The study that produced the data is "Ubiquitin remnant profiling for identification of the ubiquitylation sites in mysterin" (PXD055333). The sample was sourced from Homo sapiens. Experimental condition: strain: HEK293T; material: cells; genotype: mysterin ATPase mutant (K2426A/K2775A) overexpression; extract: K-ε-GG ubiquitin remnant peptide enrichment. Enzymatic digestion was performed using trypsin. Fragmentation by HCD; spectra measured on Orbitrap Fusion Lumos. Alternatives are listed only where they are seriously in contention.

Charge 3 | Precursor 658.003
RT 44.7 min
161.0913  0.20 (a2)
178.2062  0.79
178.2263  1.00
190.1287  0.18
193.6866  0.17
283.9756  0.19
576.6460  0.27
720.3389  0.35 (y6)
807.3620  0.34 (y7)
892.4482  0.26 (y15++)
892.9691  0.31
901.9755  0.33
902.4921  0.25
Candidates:
#1 TSTK[GG]LHVGNISPTC[Carbamidomethyl]TNK [60%]
Observed mass: 1970.987 Da